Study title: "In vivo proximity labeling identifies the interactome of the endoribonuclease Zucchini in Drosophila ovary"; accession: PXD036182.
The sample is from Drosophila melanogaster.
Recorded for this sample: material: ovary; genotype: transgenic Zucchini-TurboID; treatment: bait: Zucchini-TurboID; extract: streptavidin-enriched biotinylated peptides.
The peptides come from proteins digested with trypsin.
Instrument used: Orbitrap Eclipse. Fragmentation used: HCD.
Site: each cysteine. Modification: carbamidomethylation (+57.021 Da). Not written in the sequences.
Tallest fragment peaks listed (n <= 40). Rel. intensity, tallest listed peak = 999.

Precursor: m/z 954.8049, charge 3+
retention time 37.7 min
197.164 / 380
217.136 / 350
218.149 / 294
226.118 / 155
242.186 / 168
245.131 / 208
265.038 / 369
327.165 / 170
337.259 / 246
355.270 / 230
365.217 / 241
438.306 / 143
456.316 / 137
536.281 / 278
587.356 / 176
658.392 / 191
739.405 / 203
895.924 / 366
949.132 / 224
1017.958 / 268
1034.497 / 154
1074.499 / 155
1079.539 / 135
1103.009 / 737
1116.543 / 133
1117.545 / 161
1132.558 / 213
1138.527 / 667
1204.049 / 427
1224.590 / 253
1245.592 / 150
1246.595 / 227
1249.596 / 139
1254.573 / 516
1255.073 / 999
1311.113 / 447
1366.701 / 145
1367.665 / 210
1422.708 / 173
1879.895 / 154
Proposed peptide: KLLTMAGIEDCYTSARGSTGTLGNFAK
Certainty: 0.99
Next best: nothing close
Calculated mass: 2861.4052 Da | Error: -4.3 ppm | Explained intensity: 67% | Cleavages seen: 13 of 26 | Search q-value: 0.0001 | Taxon: Drosophila melanogaster | Neutral mass: 2861.393 Da | Order not fixed by the main ion series: E9-D10, C11-T13, S14-L22, G23-N24, A26-K27
Annotation: 218.149 (y2), 242.186 (b2), 337.259 (b3-H2O), 355.270 (b3), 365.217 (y3), 438.306 (b4-H2O), 456.316 (b4), 536.281 (y5), 587.356 (b5), 658.392 (b6), 895.924 (y17^2), 949.132 (precursor-NH3^3), 1017.958 (y19^2), 1074.499 (y20^2), 1103.009 (y21^2), 1138.527 (y22^2), 1204.049 (y23^2), 1249.596 (b24^2), 1254.573 (y24^2), 1255.073 (y24^2+i), 1311.113 (y25^2), 1366.701 (y14), 1367.665 (y26^2)